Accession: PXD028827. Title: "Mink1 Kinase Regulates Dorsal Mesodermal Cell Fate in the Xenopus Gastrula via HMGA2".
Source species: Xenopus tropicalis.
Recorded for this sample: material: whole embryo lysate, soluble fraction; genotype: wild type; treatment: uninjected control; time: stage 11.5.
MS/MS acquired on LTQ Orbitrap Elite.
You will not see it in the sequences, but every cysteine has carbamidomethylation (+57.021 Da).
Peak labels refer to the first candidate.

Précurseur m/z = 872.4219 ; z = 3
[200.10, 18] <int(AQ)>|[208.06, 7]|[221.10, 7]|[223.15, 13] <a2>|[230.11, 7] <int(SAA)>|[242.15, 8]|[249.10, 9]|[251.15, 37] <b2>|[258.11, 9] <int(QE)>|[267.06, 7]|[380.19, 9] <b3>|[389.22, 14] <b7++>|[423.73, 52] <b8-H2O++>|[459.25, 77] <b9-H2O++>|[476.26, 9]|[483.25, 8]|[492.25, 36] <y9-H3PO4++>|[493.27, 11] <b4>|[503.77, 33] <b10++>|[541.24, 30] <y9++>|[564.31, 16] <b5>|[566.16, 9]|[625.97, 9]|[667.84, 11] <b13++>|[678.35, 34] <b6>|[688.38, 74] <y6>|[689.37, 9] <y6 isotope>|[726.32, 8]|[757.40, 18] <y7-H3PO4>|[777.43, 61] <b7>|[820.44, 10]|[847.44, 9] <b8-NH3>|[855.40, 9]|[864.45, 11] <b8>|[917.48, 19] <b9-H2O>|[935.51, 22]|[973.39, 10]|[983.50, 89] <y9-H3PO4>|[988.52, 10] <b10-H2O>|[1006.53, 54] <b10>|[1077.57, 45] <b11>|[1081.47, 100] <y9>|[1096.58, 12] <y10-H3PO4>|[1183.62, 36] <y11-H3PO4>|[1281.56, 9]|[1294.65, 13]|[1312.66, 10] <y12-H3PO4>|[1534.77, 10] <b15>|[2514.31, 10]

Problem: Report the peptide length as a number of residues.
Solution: Length: 24 residues.

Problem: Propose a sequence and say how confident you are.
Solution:
  HLELANVSAAAQESLPES[Phospho]PQMGKK (0.99)

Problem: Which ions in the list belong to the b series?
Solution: b2, b3, b4, b5, b6, b7, b8, b10, b11, b13 and b15.

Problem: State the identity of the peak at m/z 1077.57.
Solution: m/z: 1077.57 | Ion: b11 | Description: the first 11 residues (HLELANVSAAA), charge 1+